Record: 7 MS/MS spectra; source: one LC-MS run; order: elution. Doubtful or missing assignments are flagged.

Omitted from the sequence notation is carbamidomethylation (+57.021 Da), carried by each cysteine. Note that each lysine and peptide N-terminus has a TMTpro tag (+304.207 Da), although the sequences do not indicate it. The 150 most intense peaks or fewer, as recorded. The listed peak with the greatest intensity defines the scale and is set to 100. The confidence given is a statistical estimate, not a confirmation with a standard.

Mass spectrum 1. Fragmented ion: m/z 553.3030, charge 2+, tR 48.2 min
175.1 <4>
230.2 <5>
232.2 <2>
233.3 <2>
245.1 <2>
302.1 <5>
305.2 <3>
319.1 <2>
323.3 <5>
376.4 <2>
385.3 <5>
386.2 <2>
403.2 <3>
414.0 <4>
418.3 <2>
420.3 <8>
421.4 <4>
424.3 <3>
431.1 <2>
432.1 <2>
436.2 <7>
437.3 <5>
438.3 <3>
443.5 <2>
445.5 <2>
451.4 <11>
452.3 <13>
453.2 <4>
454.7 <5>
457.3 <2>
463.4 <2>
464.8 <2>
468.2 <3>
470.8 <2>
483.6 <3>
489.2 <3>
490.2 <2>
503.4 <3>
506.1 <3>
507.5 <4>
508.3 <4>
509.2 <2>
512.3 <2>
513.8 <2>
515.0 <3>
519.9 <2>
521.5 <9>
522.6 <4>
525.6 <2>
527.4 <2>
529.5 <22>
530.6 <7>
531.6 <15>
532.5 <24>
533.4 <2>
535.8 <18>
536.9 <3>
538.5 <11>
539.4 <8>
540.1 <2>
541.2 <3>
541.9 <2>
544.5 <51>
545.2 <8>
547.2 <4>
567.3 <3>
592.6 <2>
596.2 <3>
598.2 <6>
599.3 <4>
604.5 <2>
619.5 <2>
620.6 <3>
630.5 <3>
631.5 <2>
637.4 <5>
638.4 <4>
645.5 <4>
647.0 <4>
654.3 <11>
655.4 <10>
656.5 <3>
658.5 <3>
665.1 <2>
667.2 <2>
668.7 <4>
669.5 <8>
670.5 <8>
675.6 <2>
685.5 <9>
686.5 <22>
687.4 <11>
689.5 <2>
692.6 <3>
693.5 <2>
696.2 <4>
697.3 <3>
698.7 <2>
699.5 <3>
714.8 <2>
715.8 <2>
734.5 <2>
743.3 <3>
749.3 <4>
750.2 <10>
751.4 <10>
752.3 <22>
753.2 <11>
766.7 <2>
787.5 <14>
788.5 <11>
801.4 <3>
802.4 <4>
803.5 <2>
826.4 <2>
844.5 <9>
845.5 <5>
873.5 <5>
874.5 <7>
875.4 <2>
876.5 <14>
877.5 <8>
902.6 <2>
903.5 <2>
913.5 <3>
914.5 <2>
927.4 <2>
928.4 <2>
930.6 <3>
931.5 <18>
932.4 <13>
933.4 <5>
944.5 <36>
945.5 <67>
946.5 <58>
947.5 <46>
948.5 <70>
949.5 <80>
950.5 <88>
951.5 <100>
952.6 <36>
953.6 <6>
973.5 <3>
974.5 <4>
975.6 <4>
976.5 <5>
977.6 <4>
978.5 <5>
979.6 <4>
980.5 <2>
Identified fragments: 175.1 [y1] | 302.1 [y3-NH3] | 319.1 [y3] | 403.2 [y4-NH3] | 420.3 [y4] | 424.3 [a1] | 452.3 [b1] | 453.2 [b1 iso1] | 544.5 [precursor-H2O++] | 567.3 [y5] | 654.3 [y6] | 658.5 [a3] | 686.5 [b3] | 687.4 [b3 iso1] | 787.5 [b4] | 844.5 [b5] | 845.5 [b5 iso1] | 913.5 [b6-H2O] | 931.5 [b6] | 932.4 [b6 iso1]
Rank 1: FSFTGSR
Match confidence: 70%
Also possible: FFSASSR 15%; something else 15%
Different peptides fit this precursor.

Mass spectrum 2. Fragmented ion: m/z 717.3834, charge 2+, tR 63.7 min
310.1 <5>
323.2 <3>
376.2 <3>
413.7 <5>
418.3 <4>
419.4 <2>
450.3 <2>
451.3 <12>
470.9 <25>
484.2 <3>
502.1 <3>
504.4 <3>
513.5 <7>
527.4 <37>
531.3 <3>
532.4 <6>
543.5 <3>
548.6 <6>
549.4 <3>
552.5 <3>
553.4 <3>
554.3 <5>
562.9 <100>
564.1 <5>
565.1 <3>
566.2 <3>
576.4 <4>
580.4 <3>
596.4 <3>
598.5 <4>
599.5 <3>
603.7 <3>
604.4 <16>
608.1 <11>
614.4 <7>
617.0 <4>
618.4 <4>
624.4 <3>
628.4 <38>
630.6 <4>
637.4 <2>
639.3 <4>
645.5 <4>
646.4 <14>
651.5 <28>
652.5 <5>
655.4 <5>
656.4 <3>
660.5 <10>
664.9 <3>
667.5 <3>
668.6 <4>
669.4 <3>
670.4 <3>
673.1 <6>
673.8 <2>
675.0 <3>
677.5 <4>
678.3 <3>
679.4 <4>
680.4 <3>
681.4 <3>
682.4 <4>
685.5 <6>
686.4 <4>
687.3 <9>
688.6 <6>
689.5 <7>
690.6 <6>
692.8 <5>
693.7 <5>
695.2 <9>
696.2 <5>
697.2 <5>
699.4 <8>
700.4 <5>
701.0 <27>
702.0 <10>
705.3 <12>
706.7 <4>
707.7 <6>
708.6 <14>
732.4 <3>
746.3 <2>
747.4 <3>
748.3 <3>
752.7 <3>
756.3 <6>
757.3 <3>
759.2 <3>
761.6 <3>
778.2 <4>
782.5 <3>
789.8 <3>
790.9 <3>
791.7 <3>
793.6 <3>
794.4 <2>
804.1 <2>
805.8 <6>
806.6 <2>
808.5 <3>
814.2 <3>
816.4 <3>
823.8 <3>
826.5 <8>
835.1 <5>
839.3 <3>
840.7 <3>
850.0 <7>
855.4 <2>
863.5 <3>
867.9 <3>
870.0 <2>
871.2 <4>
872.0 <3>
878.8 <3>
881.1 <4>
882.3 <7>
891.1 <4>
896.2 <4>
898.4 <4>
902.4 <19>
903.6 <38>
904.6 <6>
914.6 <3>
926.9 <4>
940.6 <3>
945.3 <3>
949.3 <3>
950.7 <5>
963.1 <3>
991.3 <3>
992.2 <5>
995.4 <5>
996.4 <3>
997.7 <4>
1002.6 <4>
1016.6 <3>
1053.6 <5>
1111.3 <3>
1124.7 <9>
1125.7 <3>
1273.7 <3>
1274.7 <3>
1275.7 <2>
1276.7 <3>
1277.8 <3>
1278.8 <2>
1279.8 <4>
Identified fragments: 310.1 [y2] | 418.3 [b1] | 470.9 [b6++] | 527.4 [b7++] | 562.9 [b8++] | 576.4 [b3] | 608.1 [y5] | 628.4 [b9++] | 695.2 [b4-H2O] | 696.2 [b4-H2O iso1] | 708.6 [precursor-H2O++] | 808.5 [b5-H2O] | 826.5 [b5] | 940.6 [b6] | 1053.6 [b7] | 1124.7 [b8] | 1125.7 [b8 iso1]
Rank 1: LASHLNLAMC
Match confidence: 95%
Calculated monoisotopic mass: 1432.7491 Da
Protein match: Peptidyl-prolyl cis-trans isomerase FKBP4 (FKBP4, Q02790)
Specificity: one end was not made by the enzyme

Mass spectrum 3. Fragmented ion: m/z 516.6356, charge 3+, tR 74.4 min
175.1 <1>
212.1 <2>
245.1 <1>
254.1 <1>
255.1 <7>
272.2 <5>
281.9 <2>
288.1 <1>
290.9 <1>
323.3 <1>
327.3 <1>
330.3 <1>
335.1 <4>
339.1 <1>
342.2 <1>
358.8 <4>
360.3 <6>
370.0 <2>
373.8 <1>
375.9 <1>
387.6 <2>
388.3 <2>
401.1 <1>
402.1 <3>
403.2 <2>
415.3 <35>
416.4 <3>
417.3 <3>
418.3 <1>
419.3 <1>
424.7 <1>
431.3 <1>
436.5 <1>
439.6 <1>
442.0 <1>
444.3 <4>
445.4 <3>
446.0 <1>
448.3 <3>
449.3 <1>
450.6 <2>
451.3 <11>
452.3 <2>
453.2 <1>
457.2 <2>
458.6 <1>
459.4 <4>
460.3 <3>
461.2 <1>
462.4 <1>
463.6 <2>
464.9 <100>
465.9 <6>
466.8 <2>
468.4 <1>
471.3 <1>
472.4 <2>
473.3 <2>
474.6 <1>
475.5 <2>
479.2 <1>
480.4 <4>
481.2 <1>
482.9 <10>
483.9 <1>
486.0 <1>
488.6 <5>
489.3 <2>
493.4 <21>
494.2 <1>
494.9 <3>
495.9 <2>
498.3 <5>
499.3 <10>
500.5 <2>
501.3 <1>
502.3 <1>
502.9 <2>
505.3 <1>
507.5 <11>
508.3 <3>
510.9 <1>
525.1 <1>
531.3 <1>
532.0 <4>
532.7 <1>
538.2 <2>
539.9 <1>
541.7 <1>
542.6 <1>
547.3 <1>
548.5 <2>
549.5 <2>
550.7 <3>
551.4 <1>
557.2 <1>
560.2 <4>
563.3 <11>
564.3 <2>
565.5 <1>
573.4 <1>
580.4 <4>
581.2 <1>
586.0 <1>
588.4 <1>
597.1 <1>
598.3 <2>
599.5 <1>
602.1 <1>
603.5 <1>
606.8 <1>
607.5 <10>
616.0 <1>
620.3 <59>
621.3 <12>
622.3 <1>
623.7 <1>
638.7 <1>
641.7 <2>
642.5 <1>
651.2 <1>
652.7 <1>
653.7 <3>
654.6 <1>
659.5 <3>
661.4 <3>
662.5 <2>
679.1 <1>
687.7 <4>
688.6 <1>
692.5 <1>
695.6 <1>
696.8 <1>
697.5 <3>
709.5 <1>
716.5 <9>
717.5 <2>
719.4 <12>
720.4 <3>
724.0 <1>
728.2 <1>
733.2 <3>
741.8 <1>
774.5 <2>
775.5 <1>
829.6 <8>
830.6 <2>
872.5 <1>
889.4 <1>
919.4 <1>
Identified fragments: 335.1 [y2] | 360.3 [y6++] | 415.3 [b6++] | 448.3 [y3] | 449.3 [y3 iso1] | 464.9 [b7++] | 493.4 [b8++] | 494.9 [y9++] | 563.3 [y4] | 564.3 [y4 iso1] | 607.5 [b10++] | 620.3 [y5] | 621.3 [y5 iso1] | 659.5 [b4] | 716.5 [b5] | 717.5 [b5 iso1] | 719.4 [y6] | 720.4 [y6 iso1] | 829.6 [b6] | 830.6 [b6 iso1]
Rank 1: LAAVGLVGDLCR
Match confidence: 99%
Calculated monoisotopic mass: 1546.8826 Da
Protein match: Importin subunit beta-1 (KPNB1, Q14974)
Specificity: one end was not made by the enzyme

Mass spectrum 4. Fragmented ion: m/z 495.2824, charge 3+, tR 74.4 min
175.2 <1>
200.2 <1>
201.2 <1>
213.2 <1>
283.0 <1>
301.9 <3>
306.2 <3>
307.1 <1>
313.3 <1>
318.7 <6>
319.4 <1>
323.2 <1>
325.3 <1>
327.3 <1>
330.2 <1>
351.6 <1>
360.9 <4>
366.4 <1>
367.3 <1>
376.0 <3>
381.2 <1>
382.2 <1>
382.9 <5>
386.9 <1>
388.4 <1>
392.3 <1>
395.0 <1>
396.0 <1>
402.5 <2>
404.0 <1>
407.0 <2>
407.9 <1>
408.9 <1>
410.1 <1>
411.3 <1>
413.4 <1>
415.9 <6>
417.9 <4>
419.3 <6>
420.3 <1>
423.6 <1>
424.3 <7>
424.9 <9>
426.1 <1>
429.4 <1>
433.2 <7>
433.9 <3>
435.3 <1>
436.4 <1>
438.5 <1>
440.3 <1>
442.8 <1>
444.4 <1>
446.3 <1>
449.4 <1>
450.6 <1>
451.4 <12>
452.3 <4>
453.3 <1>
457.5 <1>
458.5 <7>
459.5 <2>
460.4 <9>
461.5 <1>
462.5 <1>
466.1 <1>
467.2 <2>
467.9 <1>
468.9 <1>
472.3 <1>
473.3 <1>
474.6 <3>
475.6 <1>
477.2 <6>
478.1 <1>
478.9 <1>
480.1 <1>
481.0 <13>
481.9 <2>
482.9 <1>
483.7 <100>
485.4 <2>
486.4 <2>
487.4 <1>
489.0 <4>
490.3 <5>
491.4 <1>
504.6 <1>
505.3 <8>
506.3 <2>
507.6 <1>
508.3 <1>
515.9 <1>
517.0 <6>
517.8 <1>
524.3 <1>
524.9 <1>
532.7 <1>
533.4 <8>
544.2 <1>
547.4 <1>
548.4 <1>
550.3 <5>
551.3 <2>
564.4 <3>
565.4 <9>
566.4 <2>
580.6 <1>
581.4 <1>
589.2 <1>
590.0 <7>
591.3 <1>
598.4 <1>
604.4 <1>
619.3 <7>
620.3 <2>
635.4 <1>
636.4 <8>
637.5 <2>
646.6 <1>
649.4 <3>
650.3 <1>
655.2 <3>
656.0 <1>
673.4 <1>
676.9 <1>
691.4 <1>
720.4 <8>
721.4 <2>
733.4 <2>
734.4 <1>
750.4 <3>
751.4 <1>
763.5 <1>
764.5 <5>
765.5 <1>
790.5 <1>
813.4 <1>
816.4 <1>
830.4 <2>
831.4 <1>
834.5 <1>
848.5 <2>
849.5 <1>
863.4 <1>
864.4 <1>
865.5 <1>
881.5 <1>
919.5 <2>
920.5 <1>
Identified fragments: 306.2 [y2] | 360.9 [y6++] | 419.3 [y3] | 420.3 [y3 iso1] | 424.9 [y7++] | 451.4 [y8-H2O++] | 460.4 [y8++] | 490.3 [y4] | 491.4 [y4 iso1] | 517.0 [y9++] | 533.4 [b7++] | 565.4 [b2] | 566.4 [b2 iso1] | 590.0 [b8++] | 619.3 [y5] | 620.3 [y5 iso1] | 636.4 [b3] | 637.5 [b3 iso1] | 720.4 [y6] | 721.4 [y6 iso1] | 764.5 [b4] | 765.5 [b4 iso1] | 919.5 [y8] | 920.5 [y8 iso1]
Rank 1: FLAQTEALMR
Match confidence: 99%
Calculated monoisotopic mass: 1482.8189 Da
Protein match: Glucose-6-phosphate isomerase (GPI, P06744)
Specificity: one end was not made by the enzyme

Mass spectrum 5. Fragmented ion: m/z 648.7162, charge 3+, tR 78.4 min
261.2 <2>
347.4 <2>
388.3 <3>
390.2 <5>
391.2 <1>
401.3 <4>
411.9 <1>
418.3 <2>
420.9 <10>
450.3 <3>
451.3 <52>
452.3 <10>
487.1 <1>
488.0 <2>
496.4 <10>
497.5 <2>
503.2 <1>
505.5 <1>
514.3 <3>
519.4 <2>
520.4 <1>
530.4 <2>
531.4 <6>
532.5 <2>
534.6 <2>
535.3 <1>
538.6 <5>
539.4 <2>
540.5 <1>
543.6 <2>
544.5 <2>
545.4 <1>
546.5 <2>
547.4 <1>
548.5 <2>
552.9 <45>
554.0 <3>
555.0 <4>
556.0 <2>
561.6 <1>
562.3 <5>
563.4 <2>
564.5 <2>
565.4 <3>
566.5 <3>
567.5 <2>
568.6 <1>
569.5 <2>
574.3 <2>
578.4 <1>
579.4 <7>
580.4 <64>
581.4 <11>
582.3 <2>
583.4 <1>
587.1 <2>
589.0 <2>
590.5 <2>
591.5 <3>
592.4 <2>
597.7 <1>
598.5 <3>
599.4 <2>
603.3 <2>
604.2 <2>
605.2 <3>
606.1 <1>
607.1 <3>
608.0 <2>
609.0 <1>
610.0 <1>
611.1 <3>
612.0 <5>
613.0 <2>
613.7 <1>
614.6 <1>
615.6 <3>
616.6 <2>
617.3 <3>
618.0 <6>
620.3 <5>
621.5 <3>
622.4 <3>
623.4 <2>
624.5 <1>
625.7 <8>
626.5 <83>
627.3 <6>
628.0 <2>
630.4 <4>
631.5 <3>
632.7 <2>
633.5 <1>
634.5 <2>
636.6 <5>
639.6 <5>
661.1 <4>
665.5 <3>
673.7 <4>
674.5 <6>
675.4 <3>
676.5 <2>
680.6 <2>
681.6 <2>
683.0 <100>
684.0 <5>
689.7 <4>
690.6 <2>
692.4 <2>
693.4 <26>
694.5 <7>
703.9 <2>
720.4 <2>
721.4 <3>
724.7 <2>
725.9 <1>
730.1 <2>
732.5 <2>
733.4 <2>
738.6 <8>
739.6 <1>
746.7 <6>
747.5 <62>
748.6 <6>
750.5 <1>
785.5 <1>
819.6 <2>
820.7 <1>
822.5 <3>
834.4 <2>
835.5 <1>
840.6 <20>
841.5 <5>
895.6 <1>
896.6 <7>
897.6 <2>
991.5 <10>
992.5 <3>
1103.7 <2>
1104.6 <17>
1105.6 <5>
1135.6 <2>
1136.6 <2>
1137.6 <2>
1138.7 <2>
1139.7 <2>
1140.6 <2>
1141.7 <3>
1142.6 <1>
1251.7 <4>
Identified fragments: 418.3 [b1] | 420.9 [y4++] | 451.3 [y1] | 452.3 [y1 iso1] | 496.4 [b7++] | 531.4 [b2] | 532.5 [b2 iso1] | 552.9 [b8++] | 562.3 [y2-H2O] | 580.4 [y2] | 581.4 [y2 iso1] | 626.5 [b9++] | 683.0 [b10++] | 693.4 [y3] | 694.5 [y3 iso1] | 732.5 [b4] | 738.6 [b11-H2O++] | 747.5 [b11++] | 822.5 [y4-H2O] | 840.6 [y4] | 841.5 [y4 iso1] | 991.5 [b7] | 992.5 [b7 iso1] | 1104.6 [b8] | 1105.6 [b8 iso1] | 1251.7 [b9]
Rank 1: LINSSGDIFLEK
Match confidence: 99%
Calculated monoisotopic mass: 1943.1225 Da
Protein match: AP-3 complex subunit mu-2 (AP3M2, P53677)
Specificity: one end was not made by the enzyme

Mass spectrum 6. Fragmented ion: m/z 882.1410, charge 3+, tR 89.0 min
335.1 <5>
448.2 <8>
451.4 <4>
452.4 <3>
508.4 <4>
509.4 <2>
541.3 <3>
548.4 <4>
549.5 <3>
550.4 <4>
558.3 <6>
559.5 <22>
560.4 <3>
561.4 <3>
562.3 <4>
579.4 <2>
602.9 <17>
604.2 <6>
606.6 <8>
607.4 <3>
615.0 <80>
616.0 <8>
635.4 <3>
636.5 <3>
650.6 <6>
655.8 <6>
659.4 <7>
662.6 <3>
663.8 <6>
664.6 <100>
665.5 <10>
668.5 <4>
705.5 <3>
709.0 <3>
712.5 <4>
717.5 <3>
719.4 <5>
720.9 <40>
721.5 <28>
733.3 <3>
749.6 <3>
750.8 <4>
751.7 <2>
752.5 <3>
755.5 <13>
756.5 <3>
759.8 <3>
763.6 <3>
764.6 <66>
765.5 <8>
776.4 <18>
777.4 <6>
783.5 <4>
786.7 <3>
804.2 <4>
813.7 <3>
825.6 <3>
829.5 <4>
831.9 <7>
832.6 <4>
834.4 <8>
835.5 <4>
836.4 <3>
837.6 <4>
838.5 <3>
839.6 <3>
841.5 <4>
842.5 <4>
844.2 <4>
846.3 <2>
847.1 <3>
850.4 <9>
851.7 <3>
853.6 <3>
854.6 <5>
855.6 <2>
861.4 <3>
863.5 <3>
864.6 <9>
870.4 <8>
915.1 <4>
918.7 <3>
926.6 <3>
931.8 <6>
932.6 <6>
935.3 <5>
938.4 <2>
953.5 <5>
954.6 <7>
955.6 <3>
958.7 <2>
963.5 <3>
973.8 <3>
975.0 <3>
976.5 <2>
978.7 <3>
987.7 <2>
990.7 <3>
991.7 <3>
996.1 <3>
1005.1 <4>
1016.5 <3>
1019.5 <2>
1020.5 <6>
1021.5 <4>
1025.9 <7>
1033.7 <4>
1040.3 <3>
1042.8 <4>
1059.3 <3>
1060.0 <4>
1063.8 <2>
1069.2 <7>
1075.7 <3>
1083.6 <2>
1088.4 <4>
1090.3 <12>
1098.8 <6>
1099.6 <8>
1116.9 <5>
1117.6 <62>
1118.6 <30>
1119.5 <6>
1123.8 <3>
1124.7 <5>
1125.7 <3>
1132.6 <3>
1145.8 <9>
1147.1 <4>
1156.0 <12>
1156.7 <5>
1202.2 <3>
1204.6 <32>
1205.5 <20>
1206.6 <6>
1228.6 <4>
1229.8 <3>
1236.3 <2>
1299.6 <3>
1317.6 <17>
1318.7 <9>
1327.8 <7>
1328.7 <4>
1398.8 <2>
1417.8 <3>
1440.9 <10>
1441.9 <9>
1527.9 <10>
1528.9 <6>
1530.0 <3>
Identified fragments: 335.1 [y2] | 448.2 [y3] | 559.5 [y10++] | 561.4 [y4] | 602.9 [y11++] | 615.0 [b8++] | 664.6 [b9++] | 705.5 [b3] | 719.4 [y6] | 720.9 [b10++] | 755.5 [b11-H2O++] | 764.6 [b11++] | 776.4 [b4] | 777.4 [b4 iso1] | 834.4 [y7] | 835.5 [y7 iso1] | 1020.5 [y9] | 1021.5 [y9 iso1] | 1090.3 [b18-H2O++] | 1117.6 [y10] | 1118.6 [y10 iso1] | 1156.0 [b19++] | 1204.6 [y11] | 1205.5 [y11 iso1] | 1228.6 [b8] | 1229.8 [b8 iso1] | 1317.6 [y12] | 1318.7 [y12 iso1] | 1327.8 [b9] | 1328.7 [b9 iso1] | 1440.9 [b10] | 1441.9 [b10 iso1] | 1527.9 [b11] | 1528.9 [b11 iso1]
Rank 1: WITAPQNLVLSPGEDGTLICR
Match confidence: 99%
Calculated monoisotopic mass: 2643.4015 Da
Protein match: Neuronal cell adhesion molecule (NRCAM, Q92823)
Specificity: one end was not made by the enzyme

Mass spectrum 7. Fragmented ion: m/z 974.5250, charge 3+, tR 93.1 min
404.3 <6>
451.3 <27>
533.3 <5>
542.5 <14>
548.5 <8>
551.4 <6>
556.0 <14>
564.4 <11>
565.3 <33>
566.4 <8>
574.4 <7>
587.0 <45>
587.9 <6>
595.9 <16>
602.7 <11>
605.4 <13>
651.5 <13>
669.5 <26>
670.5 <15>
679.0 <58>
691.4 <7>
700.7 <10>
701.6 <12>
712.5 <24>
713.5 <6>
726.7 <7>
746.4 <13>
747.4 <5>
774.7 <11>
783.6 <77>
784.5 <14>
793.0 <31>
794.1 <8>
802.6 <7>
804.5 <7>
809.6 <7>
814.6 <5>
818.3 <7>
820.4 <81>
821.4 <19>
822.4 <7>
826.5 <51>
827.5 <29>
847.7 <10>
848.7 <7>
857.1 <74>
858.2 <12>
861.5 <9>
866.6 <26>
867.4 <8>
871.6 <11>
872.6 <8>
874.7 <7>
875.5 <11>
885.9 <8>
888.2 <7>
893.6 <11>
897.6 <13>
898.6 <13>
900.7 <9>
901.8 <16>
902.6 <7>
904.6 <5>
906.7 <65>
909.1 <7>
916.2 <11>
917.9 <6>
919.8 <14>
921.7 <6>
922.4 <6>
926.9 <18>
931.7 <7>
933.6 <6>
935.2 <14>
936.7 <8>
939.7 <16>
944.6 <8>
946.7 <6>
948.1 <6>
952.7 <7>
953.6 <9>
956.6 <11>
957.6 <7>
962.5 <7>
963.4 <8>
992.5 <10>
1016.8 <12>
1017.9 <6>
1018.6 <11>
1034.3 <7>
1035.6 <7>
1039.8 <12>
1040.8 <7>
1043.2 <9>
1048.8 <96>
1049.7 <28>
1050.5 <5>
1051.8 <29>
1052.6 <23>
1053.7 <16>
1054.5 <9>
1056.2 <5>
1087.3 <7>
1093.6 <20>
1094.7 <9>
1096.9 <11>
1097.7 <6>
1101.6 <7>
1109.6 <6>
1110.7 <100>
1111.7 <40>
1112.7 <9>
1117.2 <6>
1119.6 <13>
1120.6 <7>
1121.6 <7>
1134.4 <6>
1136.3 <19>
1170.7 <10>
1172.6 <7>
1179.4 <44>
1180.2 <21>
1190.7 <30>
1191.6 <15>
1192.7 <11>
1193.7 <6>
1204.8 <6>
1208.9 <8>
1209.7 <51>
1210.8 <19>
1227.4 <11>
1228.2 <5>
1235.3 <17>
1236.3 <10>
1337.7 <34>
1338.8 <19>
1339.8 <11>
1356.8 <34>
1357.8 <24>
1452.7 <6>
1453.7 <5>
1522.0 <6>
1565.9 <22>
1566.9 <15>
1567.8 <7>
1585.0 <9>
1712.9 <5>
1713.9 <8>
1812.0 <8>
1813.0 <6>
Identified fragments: 404.3 [b1] | 451.3 [y1] | 533.3 [b2] | 556.0 [y7++] | 565.3 [y2] | 566.4 [y2 iso1] | 605.4 [y8++] | 669.5 [b10++] | 679.0 [y9++] | 691.4 [b4] | 712.5 [y3] | 713.5 [y3 iso1] | 774.7 [b12-H2O++] | 783.6 [b12++] | 793.0 [y11++] | 809.6 [y4-NH3] | 820.4 [b5] | 821.4 [b5 iso1] | 826.5 [y4] | 827.5 [y4 iso1] | 857.1 [b13++] | 866.6 [y12++] | 897.6 [b14-H2O++] | 906.7 [b14++] | 921.7 [y5-H2O] | 935.2 [b15++] | 939.7 [y5] | 952.7 [y14++] | 1018.6 [b7] | 1039.8 [b17-H2O++] | 1048.8 [b17++] | 1051.8 [y16++] | 1053.7 [y6] | 1054.5 [y6 iso1] | 1093.6 [y7-NH3] | 1094.7 [y7-NH3 iso1] | 1101.6 [b8-H2O] | 1110.7 [y7] | 1111.7 [y7 iso1] | 1119.6 [b8] | 1120.6 [b8 iso1] | 1172.6 [b9-H2O] | 1179.4 [b19++] | 1190.7 [b9] | 1191.6 [b9 iso1] | 1209.7 [y8] | 1210.8 [y8 iso1] | 1337.7 [b10] | 1356.8 [y9] | 1357.8 [y9 iso1] | 1452.7 [b11] | 1453.7 [b11 iso1] | 1565.9 [b12] | 1566.9 [b12 iso1] | 1585.0 [y11] | 1712.9 [b13] | 1812.0 [b14] | 1813.0 [b14 iso1]
Rank 1: VEGTEPTTAFN[Deamidated]LFVGNLNFNK
Match confidence: 95%
Calculated monoisotopic mass: 2920.5468 Da
Protein match: Nucleolin (NCL, P19338)

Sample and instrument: This sample is of Homo sapiens origin. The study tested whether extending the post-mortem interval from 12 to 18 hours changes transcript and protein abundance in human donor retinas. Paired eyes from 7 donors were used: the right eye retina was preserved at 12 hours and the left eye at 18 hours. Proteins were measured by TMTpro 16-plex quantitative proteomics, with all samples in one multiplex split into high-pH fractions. Conditions of this sample: material: retina (macular punch inferior to fovea); mixed in multiplex: post-mortem interval 12 h and 18 h, 7 donors; fraction: high pH fraction 30% acetonitrile. The sample was digested using trypsin. The fragmentation method was CID, and the measurements were made on Orbitrap Eclipse. MS2 resolution: low (0.5 m/z tolerance).